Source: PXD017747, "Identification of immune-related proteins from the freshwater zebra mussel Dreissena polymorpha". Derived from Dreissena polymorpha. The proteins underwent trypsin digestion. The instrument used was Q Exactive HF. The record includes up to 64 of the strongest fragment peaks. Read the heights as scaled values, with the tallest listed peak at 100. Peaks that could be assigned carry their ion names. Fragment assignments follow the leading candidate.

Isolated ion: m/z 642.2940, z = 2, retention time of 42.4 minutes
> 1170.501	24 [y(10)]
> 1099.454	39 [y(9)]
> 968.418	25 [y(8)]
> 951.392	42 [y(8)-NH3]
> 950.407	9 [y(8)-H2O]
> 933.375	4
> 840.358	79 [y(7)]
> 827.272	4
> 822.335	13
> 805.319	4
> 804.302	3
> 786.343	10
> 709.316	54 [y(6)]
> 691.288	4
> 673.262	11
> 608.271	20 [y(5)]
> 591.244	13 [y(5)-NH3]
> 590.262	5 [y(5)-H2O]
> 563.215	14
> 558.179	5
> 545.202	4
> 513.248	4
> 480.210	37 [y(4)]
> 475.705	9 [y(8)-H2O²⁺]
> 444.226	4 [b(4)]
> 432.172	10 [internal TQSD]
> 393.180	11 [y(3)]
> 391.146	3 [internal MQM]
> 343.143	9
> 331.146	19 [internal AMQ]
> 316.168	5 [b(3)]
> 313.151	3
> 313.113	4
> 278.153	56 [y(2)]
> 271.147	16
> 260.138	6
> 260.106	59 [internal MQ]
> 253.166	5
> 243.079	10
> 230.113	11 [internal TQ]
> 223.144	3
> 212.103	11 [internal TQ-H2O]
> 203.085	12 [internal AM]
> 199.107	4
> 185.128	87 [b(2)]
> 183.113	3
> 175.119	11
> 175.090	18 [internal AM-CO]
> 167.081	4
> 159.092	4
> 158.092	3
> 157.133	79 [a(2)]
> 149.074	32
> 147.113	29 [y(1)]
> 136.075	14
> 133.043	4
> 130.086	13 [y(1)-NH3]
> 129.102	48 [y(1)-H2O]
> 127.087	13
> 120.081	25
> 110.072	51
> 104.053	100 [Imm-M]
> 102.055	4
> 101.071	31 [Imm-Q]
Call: IAMQMTQSDMK
Match confidence: 0.99
PTMs: none
Chemical formula: C51H90N14O18S3
Error: +1.2 ppm
Bond coverage: 10 of 10
Observed mass: 1282.573 Da
Order not fixed by the main ion series: none